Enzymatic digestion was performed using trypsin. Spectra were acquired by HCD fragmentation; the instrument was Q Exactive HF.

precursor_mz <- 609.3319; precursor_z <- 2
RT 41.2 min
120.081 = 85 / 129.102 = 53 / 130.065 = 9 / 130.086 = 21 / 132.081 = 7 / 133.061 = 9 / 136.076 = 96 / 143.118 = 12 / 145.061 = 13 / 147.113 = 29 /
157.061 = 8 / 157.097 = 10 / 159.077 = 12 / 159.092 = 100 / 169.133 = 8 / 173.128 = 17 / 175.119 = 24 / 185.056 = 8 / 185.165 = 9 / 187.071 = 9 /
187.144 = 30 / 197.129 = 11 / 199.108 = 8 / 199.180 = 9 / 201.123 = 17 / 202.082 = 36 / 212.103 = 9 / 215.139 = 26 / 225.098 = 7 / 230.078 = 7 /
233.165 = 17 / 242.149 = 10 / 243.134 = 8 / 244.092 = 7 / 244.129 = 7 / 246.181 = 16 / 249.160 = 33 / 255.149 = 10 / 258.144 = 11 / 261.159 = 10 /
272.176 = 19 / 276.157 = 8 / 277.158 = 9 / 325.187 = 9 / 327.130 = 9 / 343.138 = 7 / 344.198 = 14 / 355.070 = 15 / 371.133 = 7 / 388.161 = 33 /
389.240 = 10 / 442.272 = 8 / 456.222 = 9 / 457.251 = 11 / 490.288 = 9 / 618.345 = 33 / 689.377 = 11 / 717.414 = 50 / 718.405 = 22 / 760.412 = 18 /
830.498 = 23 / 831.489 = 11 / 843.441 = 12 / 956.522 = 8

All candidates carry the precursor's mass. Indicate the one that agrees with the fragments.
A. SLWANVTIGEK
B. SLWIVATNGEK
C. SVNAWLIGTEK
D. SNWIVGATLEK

SNWIVGATLEK, listed as D.

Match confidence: 99%
Peak identities:
| m/z | ion |
|---|---|
| 129.10 | y(1)-H2O |
| 130.09 | y(1)-NH3 |
| 147.11 | y(1) |
| 159.09 | immonium W |
| 185.06 | b(2)-NH3 |
| 202.08 | b(2) |
| 258.14 | y(2)-H2O |
| 276.16 | y(2) |
| 371.13 | b(3)-NH3 |
| 388.16 | b(3) |
| 389.24 | y(3) |
| 490.29 | y(4) |
| 618.35 | y(6) |
| 717.41 | y(7) |
| 830.50 | y(8) |